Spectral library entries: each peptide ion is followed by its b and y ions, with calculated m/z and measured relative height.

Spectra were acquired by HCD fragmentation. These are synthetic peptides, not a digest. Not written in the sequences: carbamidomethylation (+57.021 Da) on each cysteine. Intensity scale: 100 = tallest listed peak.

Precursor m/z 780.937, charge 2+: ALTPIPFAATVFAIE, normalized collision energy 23
148.060 63 y1
185.128 39 b2
261.145 100 y2
286.176 66 b3
332.182 15 y3
383.229 6 b4
479.250 20 y4
496.313 58 b5
679.366 12 y6
740.434 9 b7
750.403 12 y7
811.471 16 b8
882.508 6 b9
1065.562 55 y10
1082.625 16 b11
1229.693 17 b12
1275.698 9 y12
1300.730 67 b13
1413.814 6 b14

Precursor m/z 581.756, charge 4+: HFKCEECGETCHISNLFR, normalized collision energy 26
175.119 8 y1
285.135 9 b2
322.187 2 y2
351.655 3 b5²⁺
375.219 2 y6²⁺
416.176 13 b6²⁺
443.748 10 y7²⁺
496.192 12 b7²⁺
498.559 8 y12³⁺
523.764 3 y8²⁺
525.864 62 b12³⁺
563.559 27 b13³⁺
574.287 9 y9²⁺
589.224 7 b9²⁺
592.569 12 b14³⁺
630.584 3 b15³⁺
636.346 100 y5
638.809 3 y10²⁺
639.748 7 b10²⁺
667.320 27 y11²⁺
680.629 14 y16³⁺
702.303 3 b5
719.763 23 b11²⁺
729.652 21 y17³⁺
747.335 31 y12²⁺
749.430 34 y6
788.292 27 b12²⁺
811.856 9 y13²⁺
886.489 3 y7

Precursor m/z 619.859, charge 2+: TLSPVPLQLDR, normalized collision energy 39
175.119 23 y1
215.139 27 b2
290.146 2 y2
302.171 5 b3
371.216 15 y6²⁺
399.224 1 b4
403.230 5 y3
420.751 1 y7²⁺
469.277 1 y8²⁺
531.289 12 y4
644.373 10 y5
741.425 100 y6
840.494 8 y7
937.547 38 y8
1024.579 30 y9

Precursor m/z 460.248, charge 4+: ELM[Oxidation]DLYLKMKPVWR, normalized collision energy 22
175.119 1 y1
243.134 2 b2
279.163 5 y4²⁺
315.521 1 y7³⁺
343.211 1 y5²⁺
353.216 3 y8³⁺
361.198 2 y2
390.169 1 b3
407.571 24 y9³⁺
408.731 2 y6²⁺
445.265 16 y10³⁺
472.779 4 y7²⁺
483.608 100 y11³⁺
529.321 7 y8²⁺
532.619 88 y12³⁺
557.319 6 y4
570.314 5 y13³⁺
610.852 12 y9²⁺
641.333 1 b10²⁺
667.394 3 y10²⁺
724.908 1 y11²⁺

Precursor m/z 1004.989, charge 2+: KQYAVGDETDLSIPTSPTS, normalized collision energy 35
207.098 14 y2
257.161 4 b2
304.150 100 y3
391.182 35 y4
420.224 5 b3
491.261 6 b4
589.283 71 y6
590.330 13 b5
762.378 10 b7
1107.495 11 b10
1220.579 8 b11
1307.611 7 b12
1420.695 5 b13

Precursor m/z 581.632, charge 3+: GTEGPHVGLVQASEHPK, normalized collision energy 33
147.113 16 y1
159.076 19 b2
244.166 62 y2
288.119 2 b3
299.153 5 y5²⁺
334.672 6 y6²⁺
345.140 1 b4
381.224 23 y3
398.701 4 y7²⁺
424.717 3 b9²⁺
448.235 7 y8²⁺
474.251 7 b10²⁺
510.267 10 y4
538.280 3 b11²⁺
573.799 2 b12²⁺
579.252 8 b6
597.299 56 y5
651.352 7 y12²⁺
668.336 100 y6
678.321 20 b7
699.878 4 y13²⁺
728.389 13 y14²⁺
735.342 20 b8
792.910 9 y15²⁺
796.395 46 y7
848.426 99 b9
895.463 8 y8
947.495 47 b10
1008.547 2 y9
1065.569 12 y10
1075.553 6 b11
1164.637 4 y11
1362.665 2 b14

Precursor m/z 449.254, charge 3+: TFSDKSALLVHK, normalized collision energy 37
147.113 24 y1
249.123 15 b2
284.172 100 y2
336.155 1 b3
383.240 32 y3
384.242 5 y7²⁺
448.290 9 y8²⁺
496.324 27 y4
505.803 1 y9²⁺
549.319 10 y10²⁺
609.408 17 y5
622.854 1 y11²⁺
666.309 2 b6
680.445 20 y6
737.346 3 b7
767.477 44 y7
850.430 1 b8
895.572 4 y8

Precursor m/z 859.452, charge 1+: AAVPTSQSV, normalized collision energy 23
118.086 1 y1
143.081 1 b2
205.118 1 y2
242.150 1 b3
333.177 1 y3
339.203 1 b4
420.209 2 y4
440.250 2 b5
521.257 1 y5
527.282 4 b6
618.309 100 y6
655.341 12 b7
717.378 8 y7
742.373 7 b8
788.415 1 y8

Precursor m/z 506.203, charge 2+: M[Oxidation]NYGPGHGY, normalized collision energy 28
182.081 21 y1
239.103 8 y2
262.086 49 b2
265.622 5 y5²⁺
375.664 3 y7²⁺
376.162 14 y3
387.155 5 b7²⁺
415.666 5 b8²⁺
425.149 36 b3
433.183 7 y4
482.170 5 b4
530.236 49 y5
587.257 100 y6
636.245 2 b6
750.321 43 y7
773.304 2 b7
864.363 12 y8

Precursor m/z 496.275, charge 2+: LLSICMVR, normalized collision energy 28
175.119 3 y1
227.175 25 b2
274.187 1 y2
283.133 1 y4²⁺
314.207 7 b3
339.675 2 y5²⁺
383.191 3 y6²⁺
405.228 3 y3
439.733 4 y7²⁺
565.258 22 y4
678.343 13 y5
765.375 100 y6
878.459 10 y7

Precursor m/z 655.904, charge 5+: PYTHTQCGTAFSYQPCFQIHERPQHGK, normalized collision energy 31
147.113 4 y1
204.134 4 y2
261.123 2 b2
341.193 6 y3
362.171 1 b3
364.672 1 b6²⁺
444.687 2 b7²⁺
473.198 4 b8²⁺
494.757 3 y8²⁺
499.230 3 b4
523.722 13 b9²⁺
545.272 26 y13³⁺
559.240 23 b10²⁺
566.305 7 y5
600.278 3 b5
615.329 3 y10²⁺
632.774 5 b11²⁺
676.290 10 b12²⁺
688.863 13 y11²⁺
722.406 5 y6
728.336 5 b6
768.878 13 y12²⁺
817.404 100 y13²⁺
851.448 5 y7
888.367 3 b7
945.388 3 b8
988.507 10 y8
1046.436 4 b9
1101.591 5 y9
1117.473 8 b10
1229.650 2 y10
1264.542 2 b11
1351.574 2 b12
1376.718 2 y11

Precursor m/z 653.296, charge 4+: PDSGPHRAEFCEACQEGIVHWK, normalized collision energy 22
147.113 23 y1
213.087 29 b2
285.163 10 y4²⁺
300.119 6 b3
333.192 36 y2
341.705 7 y5²⁺
370.216 22 y6²⁺
434.737 9 y7²⁺
461.863 17 b12³⁺
470.251 21 y3
474.220 6 b9²⁺
485.542 21 b13³⁺
498.767 15 y8²⁺
538.886 16 b14³⁺
569.319 39 y4
578.782 14 y9²⁺
581.572 31 b15³⁺
614.301 14 y10²⁺
624.586 58 b16³⁺
627.770 12 b11²⁺
643.593 20 b17³⁺
682.404 11 y5
692.291 27 b12²⁺
714.311 9 b19³⁺
727.810 77 b13²⁺
739.425 100 y6
752.014 14 y18³⁺
759.997 27 b20³⁺
771.021 14 y19³⁺
800.032 62 y20³⁺
807.825 41 b14²⁺
832.371 10 y13²⁺
838.374 27 y21³⁺
868.468 36 y7
871.854 32 b15²⁺
964.886 29 b17²⁺
996.526 16 y8
1021.428 9 b18²⁺

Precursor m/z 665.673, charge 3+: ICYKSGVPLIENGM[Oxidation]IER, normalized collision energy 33
175.119 66 y1
274.122 38 b2
283.144 8 b4²⁺
304.162 16 y2
417.246 20 y3
437.185 10 b3
453.231 29 b8²⁺
509.773 10 b9²⁺
594.308 10 y10²⁺
621.302 39 y5
643.842 6 y11²⁺
652.312 9 b5
672.353 14 y12²⁺
709.334 12 b6
735.345 85 y6
808.402 51 b7
864.388 100 y7
905.455 21 b8
941.464 8 y16²⁺
977.472 49 y8
1018.539 69 b9
1187.609 10 y10

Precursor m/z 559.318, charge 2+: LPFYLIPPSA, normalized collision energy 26
177.087 4 y2
274.140 24 y3
371.193 100 y4
521.276 28 b4
634.360 60 b5
747.444 93 b6